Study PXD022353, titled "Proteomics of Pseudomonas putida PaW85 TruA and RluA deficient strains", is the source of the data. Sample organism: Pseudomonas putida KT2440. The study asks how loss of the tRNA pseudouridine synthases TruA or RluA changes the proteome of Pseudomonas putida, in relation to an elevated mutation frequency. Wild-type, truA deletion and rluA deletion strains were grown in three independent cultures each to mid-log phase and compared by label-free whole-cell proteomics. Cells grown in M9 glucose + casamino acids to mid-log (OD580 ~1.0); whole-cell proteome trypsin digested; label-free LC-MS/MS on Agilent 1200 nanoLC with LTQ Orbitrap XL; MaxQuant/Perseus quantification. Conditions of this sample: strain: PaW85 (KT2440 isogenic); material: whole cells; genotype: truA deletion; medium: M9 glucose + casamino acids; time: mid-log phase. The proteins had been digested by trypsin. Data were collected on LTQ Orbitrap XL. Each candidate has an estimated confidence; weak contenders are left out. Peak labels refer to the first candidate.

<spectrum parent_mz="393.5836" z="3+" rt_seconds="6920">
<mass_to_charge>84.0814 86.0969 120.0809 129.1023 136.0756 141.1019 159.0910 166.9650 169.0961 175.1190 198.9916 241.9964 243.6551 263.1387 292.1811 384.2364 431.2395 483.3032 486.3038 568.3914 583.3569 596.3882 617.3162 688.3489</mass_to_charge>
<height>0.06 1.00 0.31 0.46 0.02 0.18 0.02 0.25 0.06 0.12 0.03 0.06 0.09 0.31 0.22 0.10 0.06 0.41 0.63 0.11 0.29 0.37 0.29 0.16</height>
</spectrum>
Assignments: 175.1190 = y1 | 486.3038 = y4 | 243.6551 = y4^2+ | 583.3569 = y5 | 292.1811 = y5^2+ | 384.2364 = b3 | 483.3032 = b4 | 596.3882 = b5 | 568.3914 = a5 | 86.0969 = immonium L/I
Candidate: NRIVLPPLTR (secure)
Modifications: none
Chemical formula: C53H95N17O13
Share of listed intensity explained: 59%
Protein: NADH-dependent flavin oxidoreductase, Oye family (PP_2486, Q88K07)
Residues whose order the peaks leave open: N1-I3, P7-T9